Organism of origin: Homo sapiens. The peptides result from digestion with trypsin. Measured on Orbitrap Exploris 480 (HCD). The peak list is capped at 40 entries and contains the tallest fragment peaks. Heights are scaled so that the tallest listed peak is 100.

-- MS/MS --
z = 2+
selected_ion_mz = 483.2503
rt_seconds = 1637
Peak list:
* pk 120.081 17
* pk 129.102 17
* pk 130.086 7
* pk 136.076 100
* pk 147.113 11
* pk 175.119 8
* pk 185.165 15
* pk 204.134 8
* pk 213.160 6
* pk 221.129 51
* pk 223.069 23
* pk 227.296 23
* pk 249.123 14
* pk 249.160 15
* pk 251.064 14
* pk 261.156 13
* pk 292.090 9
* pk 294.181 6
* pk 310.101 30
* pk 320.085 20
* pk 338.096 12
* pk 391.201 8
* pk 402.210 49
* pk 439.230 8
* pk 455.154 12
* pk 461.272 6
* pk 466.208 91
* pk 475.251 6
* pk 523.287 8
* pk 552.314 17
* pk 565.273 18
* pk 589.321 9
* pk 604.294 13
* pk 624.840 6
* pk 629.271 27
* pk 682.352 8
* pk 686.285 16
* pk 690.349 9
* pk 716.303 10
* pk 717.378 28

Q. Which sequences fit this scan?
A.
  TFIEDVNK (firm)

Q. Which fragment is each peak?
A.
* 221.129 = a(2)
* 717.378 = y(6)
* 129.102 = y(1)-H2O
* 120.081 = Imm-F
* 249.123 = b(2)
* 261.156 = y(2)
* 604.294 = y(5)
* 147.113 = y(1)
* 130.086 = y(1)-NH3
* 475.251 = y(4)